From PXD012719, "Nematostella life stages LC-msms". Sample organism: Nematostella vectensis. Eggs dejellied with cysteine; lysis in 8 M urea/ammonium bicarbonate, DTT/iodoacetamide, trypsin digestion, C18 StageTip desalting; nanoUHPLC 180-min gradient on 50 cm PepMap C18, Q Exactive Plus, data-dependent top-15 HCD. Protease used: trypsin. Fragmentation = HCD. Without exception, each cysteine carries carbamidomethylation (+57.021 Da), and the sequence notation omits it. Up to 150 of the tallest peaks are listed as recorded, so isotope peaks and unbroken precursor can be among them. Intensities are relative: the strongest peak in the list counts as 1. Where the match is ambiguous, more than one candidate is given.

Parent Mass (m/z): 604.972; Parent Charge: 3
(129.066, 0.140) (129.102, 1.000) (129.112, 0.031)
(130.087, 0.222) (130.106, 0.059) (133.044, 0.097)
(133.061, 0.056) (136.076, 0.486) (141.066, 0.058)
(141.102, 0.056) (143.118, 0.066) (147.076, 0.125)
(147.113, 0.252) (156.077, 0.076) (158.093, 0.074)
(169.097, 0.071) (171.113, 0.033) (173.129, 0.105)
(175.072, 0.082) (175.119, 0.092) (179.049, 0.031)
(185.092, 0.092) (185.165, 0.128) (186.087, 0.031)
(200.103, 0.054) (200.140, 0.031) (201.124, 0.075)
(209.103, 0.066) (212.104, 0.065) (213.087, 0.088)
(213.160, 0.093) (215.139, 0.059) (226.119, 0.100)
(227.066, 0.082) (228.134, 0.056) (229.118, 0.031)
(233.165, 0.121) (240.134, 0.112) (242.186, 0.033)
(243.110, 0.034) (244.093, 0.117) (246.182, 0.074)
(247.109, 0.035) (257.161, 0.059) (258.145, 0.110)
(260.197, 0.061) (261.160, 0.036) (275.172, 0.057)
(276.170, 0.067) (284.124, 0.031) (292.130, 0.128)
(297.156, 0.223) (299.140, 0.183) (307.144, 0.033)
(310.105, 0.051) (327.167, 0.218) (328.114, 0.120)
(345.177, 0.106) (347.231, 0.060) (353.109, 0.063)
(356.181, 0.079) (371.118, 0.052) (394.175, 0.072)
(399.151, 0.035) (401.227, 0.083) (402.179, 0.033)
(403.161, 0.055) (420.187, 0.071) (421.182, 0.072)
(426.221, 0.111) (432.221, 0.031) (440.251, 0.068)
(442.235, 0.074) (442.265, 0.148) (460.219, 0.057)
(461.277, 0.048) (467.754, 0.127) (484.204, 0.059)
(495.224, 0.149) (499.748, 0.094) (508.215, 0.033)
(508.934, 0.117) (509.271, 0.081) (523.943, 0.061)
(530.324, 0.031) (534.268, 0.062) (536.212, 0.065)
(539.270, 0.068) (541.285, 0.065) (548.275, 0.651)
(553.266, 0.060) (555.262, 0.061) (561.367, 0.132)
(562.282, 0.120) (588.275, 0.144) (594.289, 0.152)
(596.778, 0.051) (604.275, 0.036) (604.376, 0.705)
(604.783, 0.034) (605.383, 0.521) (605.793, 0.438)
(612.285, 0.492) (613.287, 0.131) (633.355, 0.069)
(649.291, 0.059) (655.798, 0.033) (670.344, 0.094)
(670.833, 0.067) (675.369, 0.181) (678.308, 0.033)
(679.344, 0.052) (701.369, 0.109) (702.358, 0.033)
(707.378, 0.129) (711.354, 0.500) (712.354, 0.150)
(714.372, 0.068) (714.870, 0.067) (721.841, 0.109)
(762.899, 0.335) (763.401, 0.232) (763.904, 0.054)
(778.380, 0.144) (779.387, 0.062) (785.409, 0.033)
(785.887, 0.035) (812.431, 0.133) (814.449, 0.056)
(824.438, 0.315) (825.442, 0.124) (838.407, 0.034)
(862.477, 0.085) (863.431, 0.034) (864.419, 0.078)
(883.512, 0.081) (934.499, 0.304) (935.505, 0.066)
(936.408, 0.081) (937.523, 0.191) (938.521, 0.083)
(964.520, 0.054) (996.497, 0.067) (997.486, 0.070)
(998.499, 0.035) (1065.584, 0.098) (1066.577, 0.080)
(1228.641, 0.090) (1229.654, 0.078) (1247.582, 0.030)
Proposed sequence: SSNPAQYQIIVGEHNR
Match confidence: firm
PTMs: none | Formula: C77H121N25O26 | Matched intensity: 29% | Bonds covered: 13 of 15 | Measured neutral mass: 1811.894 Da | Residues the ladder does not order: A5-Q6, H14-N15
Interpreted peaks:
y6: 711.35
y5: 612.29
Imm-Y: 136.08
y13++: 762.90
y7: 824.44
y13++ M+1: 763.40
int PAQ: 297.16
y8: 937.52
y6 M+1: 712.35
int PAQYQ: 588.28
y5 M+1: 613.29
a2: 147.08
y7 M+1: 825.44
y13+++: 508.93
y3: 426.22
y9: 1065.58
y11-NH3++: 670.34
y1: 175.12
y10: 1228.64
y8 M+1: 938.52
b2: 175.07
y13+++ M+1: 509.27
y6++: 356.18
y10 M+1: 1229.65
y1-NH3: 158.09
int QYQ: 420.19
y12++: 714.37
y12++ M+1: 714.87
y4: 555.26
int PAQY: 460.22
y13++ M+2: 763.90
y15++: 863.43
Imm-R: 129.11